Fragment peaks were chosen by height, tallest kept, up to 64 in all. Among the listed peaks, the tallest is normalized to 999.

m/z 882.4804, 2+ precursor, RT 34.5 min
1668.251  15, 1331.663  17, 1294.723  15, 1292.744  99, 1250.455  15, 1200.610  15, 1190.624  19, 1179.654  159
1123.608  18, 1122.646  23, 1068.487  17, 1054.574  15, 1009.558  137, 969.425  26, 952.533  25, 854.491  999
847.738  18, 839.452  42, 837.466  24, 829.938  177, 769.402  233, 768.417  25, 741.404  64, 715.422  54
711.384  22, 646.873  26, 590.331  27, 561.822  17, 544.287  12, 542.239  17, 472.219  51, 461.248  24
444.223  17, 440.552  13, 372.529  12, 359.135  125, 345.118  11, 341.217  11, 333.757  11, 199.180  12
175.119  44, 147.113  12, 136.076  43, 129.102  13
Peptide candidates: {"GWDILGLGLQHLSQAR": "firm"}
Modifications: none
Formula: C79H126N24O22
Theoretical neutral mass: 1762.9479 Da
Mass error: -0.9 ppm
Bond coverage: 11 of 15
From protein: Tetratricopeptide repeat protein 31 (TTC31, Q49AM3)
Order not shown by the fragments: G1-D3, S13-A15
Peak assignments: 1179.654: y11 | 1009.558: y9 | 359.135: b3 | 1292.744: y12 | 472.219: b4 | 175.119: y1 | 839.452: y7 | 590.331: y11^2 | 646.873: y12^2 | 952.533: y8 | 461.248: y4 | 1122.646: y10 | 711.384: y6 | 1190.624: b11 | 444.223: y4-NH3 | 561.822: y10^2 | 341.217: internal-LGLG

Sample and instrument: Sampled organism(s): Homo sapiens. Conditions of this sample: run type: fraction series; strain: Hep3B; material: cells; health: hepatocellular carcinoma; method: Q Exactive, data-dependent LC-MS/MS; fraction: fraction 21. Fragmentation was done with HCD.